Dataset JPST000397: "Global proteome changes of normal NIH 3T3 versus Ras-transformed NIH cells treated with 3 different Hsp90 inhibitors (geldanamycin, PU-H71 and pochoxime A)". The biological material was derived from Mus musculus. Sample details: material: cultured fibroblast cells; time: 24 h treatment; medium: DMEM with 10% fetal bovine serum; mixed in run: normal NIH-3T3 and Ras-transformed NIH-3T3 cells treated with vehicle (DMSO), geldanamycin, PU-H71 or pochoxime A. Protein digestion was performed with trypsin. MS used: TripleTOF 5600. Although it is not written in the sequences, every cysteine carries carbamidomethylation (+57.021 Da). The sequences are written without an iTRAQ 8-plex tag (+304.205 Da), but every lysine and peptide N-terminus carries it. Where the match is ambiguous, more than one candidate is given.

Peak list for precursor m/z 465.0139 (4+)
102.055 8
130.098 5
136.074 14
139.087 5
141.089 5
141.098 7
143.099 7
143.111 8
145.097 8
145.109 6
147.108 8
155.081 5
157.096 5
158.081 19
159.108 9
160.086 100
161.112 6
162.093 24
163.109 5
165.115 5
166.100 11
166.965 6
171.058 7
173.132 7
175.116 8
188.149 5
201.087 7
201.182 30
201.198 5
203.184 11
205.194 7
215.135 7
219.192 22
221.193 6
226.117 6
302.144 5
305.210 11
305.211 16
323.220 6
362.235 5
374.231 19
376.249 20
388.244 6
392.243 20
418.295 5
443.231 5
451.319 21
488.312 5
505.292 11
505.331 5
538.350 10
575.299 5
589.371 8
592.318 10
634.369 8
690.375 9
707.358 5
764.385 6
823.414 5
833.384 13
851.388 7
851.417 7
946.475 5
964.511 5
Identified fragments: 451.32 y1, 538.35 y2, 376.25 b1, 505.29 b2, 592.32 b3, 707.36 b4, 764.39 b5, 851.42 b6, 833.38 b6-H2O, 946.48 b7-H2O, 823.41 a6, 102.06 imm E, 305.21 intact tag
Peptide matches:
1) AESDGSLLLESK (0.99)
Modifications: only the fixed ones
Elemental formula: C66[13C]14H137N19[15N]2O28
Calculated monoisotopic mass: 1856.0352 Da
Mass error: -4.7 ppm
Matched intensity: 21%
Bonds covered: 8 of 11
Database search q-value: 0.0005
Measured neutral mass: 1856.026 Da
Residues whose order the peaks leave open: L7-E10